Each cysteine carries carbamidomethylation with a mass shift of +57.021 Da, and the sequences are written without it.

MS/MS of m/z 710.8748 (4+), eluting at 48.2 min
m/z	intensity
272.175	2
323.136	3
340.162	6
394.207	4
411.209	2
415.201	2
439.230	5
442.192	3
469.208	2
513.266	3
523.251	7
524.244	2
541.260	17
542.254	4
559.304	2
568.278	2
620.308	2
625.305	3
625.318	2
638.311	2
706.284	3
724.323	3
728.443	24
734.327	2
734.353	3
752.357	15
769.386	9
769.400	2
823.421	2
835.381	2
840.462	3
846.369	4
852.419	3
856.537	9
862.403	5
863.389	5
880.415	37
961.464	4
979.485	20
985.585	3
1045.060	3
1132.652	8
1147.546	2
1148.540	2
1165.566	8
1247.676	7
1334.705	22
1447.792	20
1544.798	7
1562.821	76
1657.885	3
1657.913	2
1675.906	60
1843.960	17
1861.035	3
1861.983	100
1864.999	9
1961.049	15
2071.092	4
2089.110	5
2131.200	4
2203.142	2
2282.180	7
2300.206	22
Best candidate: VGGPTEPNQVWIDLSDFEKPTINKR
Reliability: 0.99
Other candidates: n/a
Elemental formula: C127H198N34O40
Share of listed intensity explained: 89%
Backbone bonds with an ion: 14 of 24
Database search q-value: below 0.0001
Protein match: HmuY protein (D1632_13140, A0A3M7L735)
Neutral mass: 2839.470 Da
Stretches of unproven order: V1-E6, P20-R25
Fragment matches:
- 1861.983: y15
- 1562.821: y13
- 1675.906: y14
- 880.415: b9
- 728.443: y6
- 2300.206: y19
- 1334.705: y11
- 1447.792: y12
- 979.485: b10
- 1843.960: y15-H2O
- 541.260: b6
- 1961.049: y16
- 752.357: b8
- 856.537: y7
- 1132.652: y9
- 1165.566: b11
- 2282.180: y19-H2O
- 523.251: b6-H2O
- 1247.676: y10
- 1544.798: y13-H2O
- 340.162: internal PNQ
- 862.403: b9-H2O
- 439.230: internal PNQV
- 863.389: b9-NH3
- 2089.110: y17
- 2071.092: y17-H2O
- 394.207: b5-H2O
- 985.585: y8
- 852.419: a9
- 513.266: a6
- 442.192: internal TEPN
- 1657.885: y14-H2O
- 734.353: b8-H2O
- 1045.060: y17++
- 1148.540: b11-NH3
- 469.208: internal EPNQ
- 1147.546: b11-H2O
- 559.304: y14+++
- 638.311: b7
- 415.201: internal WID
- 620.308: b7-H2O
- 2203.142: y18

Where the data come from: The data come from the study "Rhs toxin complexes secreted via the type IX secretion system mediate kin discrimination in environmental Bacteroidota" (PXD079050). The material is from Chryseobacterium nematophagum. The enzyme used for digestion was trypsin. These spectra were measured on timsTOF HT.